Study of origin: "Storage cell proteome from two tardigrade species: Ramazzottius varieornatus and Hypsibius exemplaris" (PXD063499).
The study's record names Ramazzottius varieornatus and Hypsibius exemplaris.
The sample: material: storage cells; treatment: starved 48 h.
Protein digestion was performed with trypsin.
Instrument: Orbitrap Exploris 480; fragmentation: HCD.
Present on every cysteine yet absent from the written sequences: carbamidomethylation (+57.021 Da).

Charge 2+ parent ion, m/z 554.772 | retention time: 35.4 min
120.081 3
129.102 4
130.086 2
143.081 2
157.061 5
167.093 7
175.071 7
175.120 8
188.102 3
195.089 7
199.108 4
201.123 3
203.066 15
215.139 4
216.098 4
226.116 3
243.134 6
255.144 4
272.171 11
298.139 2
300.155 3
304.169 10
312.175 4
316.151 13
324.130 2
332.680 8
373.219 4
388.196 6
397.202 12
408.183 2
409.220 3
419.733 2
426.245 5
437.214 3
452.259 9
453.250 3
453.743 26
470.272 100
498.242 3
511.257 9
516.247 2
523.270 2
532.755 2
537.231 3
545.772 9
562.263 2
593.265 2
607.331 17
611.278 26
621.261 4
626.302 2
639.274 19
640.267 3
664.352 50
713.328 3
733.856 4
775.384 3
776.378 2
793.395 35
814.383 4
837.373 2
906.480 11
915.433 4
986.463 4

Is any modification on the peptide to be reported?
Modifications to report: none.

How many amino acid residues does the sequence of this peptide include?
Peptide length = 10 residues.

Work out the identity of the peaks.
y4 at 470.272, y6 at 664.352, y7 at 793.395, a6 at 611.278, y8²⁺ at 453.743, b6 at 639.274, y5 at 607.331, b2 at 203.066, b3 at 316.151, y7²⁺ at 397.202, y8 at 906.480, y2 at 272.171, y5²⁺ at 304.169, prec-H2O²⁺ at 545.772, y4-H2O at 452.259, y9²⁺ at 511.257, y6²⁺ at 332.680, y1 at 175.120, a2 at 175.071, internal GH-CO at 167.093, internal GH at 195.089, internal LE at 243.134, y7-H2O²⁺ at 388.196, internal LE-CO at 215.139, y2-NH3 at 255.144, internal PT at 199.108, b6-H2O at 621.261, y3 at 373.219, internal LEG at 300.155, y7-H2O at 775.384, internal LEGH at 437.214, y4-NH3 at 453.250, b8 at 837.373, b3-H2O at 298.139, internal EGH at 324.130

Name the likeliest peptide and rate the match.
SDLEGHPTPR
Reliability: very high

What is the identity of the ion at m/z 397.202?
m/z: 397.202 | Ion: y7²⁺ | Description: the last 7 residues (EGHPTPR), charge 2+

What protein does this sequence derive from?
transketolase (RvY_05085-1, A0A1D1V0K1, Ramazzottius varieornatus), residues 111 to 120.

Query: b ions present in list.
b2, b3, b6 and b8.

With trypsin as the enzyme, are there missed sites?
There are none.